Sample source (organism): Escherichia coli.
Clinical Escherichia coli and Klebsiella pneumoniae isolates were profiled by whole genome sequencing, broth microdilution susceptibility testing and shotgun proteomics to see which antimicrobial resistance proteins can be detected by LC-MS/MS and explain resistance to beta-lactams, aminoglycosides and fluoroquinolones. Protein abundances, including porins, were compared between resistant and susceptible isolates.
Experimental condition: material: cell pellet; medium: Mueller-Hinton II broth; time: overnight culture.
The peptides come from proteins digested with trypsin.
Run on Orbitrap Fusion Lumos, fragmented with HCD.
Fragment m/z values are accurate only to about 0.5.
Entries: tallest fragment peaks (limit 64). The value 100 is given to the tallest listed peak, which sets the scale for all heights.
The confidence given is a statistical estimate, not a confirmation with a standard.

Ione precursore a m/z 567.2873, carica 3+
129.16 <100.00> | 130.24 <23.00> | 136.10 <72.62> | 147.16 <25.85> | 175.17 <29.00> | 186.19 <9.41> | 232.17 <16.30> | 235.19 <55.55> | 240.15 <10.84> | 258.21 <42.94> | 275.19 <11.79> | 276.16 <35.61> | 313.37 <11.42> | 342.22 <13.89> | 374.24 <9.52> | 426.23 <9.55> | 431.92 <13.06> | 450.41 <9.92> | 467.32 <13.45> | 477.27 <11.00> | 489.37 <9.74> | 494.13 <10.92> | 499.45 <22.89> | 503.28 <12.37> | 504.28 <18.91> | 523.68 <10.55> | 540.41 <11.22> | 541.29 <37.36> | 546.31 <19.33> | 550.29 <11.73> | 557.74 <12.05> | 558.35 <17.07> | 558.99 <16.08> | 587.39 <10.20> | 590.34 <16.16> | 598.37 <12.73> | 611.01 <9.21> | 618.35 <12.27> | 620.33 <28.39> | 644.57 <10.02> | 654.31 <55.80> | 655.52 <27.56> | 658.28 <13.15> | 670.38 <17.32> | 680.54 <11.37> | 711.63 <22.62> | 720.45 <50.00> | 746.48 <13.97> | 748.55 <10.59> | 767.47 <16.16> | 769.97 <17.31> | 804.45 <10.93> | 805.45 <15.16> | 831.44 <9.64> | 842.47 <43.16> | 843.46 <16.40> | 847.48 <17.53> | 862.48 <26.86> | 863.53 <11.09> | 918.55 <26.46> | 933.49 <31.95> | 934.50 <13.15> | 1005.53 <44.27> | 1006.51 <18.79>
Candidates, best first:
1. M(ox)GHAGAIIAGGKGTADEK (confidence 99%)
Calculated mass: 1698.8359 Da
Explained intensity: 38%
Bonds covered: 10 of 17
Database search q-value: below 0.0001
Species: Escherichia coli
Neutral mass: 1698.840 Da
Fragment annotation:
147.16: y(1)
276.16: y(2)
620.33: y(6)
805.45: y(8)
862.48: y(9)
431.92: y(9)++
933.49: y(10)
467.32: y(10)++
644.57: y(14)++
342.22: b(3)
541.29: b(6)
654.31: b(7)
767.47: b(8)
129.16: y(1)-H2O
258.21: y(2)-H2O
546.31: y(5)-NH3
611.01: b(14)-H2O++
748.55: y(16)++ or y(7)
863.53: y(9) isotope